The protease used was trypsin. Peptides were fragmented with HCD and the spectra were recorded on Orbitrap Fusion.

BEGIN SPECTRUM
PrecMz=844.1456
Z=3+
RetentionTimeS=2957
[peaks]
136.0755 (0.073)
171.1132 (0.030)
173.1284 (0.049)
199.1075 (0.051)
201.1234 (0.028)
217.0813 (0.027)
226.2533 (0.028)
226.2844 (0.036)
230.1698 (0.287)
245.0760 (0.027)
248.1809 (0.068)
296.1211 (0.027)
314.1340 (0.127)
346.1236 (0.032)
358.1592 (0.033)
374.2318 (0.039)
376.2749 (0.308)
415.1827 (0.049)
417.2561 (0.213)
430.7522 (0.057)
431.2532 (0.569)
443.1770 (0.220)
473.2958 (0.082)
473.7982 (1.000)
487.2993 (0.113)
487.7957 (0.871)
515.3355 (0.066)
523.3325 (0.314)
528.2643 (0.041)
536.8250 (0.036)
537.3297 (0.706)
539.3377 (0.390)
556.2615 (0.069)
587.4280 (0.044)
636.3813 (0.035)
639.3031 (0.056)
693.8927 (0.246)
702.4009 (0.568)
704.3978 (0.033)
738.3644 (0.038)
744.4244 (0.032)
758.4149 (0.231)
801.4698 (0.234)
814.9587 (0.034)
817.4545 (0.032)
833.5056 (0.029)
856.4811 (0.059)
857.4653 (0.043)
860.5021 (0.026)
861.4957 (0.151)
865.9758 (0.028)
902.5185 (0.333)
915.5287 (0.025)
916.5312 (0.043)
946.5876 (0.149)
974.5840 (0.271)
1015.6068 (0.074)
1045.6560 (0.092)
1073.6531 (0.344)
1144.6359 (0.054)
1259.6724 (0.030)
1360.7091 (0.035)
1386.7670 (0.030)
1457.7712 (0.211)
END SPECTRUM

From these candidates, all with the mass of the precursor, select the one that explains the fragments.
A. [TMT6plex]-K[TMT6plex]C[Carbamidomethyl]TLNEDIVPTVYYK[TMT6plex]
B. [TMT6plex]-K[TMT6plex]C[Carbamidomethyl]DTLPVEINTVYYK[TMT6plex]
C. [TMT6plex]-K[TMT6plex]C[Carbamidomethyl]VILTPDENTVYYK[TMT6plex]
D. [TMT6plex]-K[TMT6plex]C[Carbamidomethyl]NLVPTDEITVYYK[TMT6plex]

[TMT6plex]-K[TMT6plex]C[Carbamidomethyl]NLVPTDEITVYYK[TMT6plex] (D).

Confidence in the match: 99%
Peak annotations: b4^2 at 487.7957; b5^2 at 537.3297; b3^2 at 431.2532; y3 at 702.4009; y2 at 539.3377; b5 at 1073.6531; y5 at 902.5185; y1 at 376.2749; intact tag at 230.1698; b4 at 974.5840; b8^2 at 693.8927; y4 at 801.4698; b9^2 at 758.4149; internal PTDE at 443.1770; y10 at 1457.7712; b3 at 861.4957; a4 at 946.5876; internal PTD at 314.1340; a5 at 1045.6560; y6 at 1015.6068; imm(Y) at 136.0755; internal PTDEI at 556.2615; b11-H2O^2 at 856.4811; y7 at 1144.6359; internal PT at 199.1075; internal TV-CO at 173.1284; b1 at 587.4280; b2^2 at 374.2318; b7^2 at 636.3813; y9 at 1360.7091; b10^2 at 814.9587; internal DEI at 358.1592; internal TDE at 346.1236; internal PT-CO at 171.1132; b8 at 1386.7670; y8 at 1259.6724; a3 at 833.5056; internal TV at 201.1234; internal TD at 217.0813; internal PTD-H2O at 296.1211; internal DE at 245.0760